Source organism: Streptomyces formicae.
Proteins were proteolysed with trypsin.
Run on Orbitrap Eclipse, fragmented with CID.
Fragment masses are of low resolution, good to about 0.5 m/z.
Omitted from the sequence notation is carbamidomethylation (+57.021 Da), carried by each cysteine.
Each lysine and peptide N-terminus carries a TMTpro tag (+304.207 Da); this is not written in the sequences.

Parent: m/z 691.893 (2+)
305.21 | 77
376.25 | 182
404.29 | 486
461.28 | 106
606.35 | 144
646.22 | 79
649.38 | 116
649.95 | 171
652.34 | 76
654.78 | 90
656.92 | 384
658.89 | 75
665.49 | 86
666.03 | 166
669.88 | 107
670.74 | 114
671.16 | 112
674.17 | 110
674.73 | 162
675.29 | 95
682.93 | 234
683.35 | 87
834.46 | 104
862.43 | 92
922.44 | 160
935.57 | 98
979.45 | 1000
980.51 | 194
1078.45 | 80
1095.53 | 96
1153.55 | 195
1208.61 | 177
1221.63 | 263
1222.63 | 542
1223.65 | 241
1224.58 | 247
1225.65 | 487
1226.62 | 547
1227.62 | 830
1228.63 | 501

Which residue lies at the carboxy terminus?
R (arginine).

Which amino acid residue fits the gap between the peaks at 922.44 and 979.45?
The gap comes to 57.01. The residue that fits is glycine (G), residue mass 57.02.

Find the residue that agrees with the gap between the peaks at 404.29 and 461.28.
It works out to 56.99, which fits glycine (G) (residue mass 57.02).

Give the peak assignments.
  376.25 a1
  404.29 b1
  461.28 b2
  682.93 p-H2O++
  834.46 b5
  922.44 y7
  935.57 b6
  979.45 y8
  980.51 y8 isotope
  1095.53 b7
  1208.61 b8

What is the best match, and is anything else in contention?
VGPYLTCLR [0.99]